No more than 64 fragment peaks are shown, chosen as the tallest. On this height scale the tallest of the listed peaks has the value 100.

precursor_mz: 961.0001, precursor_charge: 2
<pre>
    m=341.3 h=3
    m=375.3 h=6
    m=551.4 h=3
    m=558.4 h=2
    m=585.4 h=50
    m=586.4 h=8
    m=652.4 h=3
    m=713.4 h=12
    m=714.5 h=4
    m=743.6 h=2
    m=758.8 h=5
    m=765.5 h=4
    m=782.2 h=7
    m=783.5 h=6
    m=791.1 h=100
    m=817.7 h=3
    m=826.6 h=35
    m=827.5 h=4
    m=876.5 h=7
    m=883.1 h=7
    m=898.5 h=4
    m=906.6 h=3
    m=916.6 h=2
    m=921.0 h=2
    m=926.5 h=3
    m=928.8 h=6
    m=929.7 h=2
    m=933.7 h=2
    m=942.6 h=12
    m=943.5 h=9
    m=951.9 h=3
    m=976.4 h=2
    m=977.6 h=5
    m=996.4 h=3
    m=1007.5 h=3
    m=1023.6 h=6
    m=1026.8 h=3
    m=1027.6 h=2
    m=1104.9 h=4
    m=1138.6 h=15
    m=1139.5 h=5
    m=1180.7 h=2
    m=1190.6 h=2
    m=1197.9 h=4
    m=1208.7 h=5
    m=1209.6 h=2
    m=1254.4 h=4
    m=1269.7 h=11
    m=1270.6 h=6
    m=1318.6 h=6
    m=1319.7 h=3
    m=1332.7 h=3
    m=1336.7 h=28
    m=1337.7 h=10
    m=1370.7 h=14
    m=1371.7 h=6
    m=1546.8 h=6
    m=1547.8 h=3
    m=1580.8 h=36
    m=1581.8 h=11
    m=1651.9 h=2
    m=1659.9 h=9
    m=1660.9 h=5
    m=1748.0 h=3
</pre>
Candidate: GVLAPLTMDM(ox)YQPILSR
Chance of being right: 0.99
Modifications: oxidation on M10 | Formula: C85H141N21O25S2 | Precursor error: +0.4 ppm | Explained intensity: 81% | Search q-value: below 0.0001 | From protein: Alpha-aminoadipic semialdehyde synthase, mitochondrial (CGI_10022642, K1Q1Q9) | Measured neutral mass: 1919.986 Da | Order not shown by the fragments: G1-V2, P5-L6, P13-I14, S16-R17
Peak identities:
791.1	y13++
585.4	y5+
1580.8	y13+
826.6	y14++
1336.7	b12+
1138.6	y9+
1370.7	y11+
713.4	y6+
1269.7	y10+
1581.8	y13+ M+1
1337.7	b12+ M+1
1659.9	b15+
586.4	y5+ M+1
883.1	y15++
876.5	y7+
1023.6	y8+
375.3	y3+
1270.6	y10+ M+1
1318.6	b12-H2O+
1371.7	y11+ M+1
1546.8	b14+
783.5	b8+
1208.7	b11+
1660.9	b15+ M+1
1139.5	y9+ M+1
714.5	y6+ M+1
898.5	b9+
765.5	b8-H2O+
1547.8	b14+ M+1
551.4	b6+
652.4	b7+
341.3	b4+
1180.7	a11+
1209.6	b11+ M+1
1651.9	y14+
1190.6	b11-H2O+

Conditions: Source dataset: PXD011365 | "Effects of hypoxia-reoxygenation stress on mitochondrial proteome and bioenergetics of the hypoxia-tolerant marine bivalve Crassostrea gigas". The sample derives from Magallana gigas. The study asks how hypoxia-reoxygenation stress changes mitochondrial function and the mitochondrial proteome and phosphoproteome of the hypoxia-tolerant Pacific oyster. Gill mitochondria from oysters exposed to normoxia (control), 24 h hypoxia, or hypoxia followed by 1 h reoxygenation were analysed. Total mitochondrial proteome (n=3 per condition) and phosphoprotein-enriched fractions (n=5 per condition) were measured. The peptides come from proteins digested with trypsin. Low-resolution MS/MS; allow 0.5 m/z on fragment masses.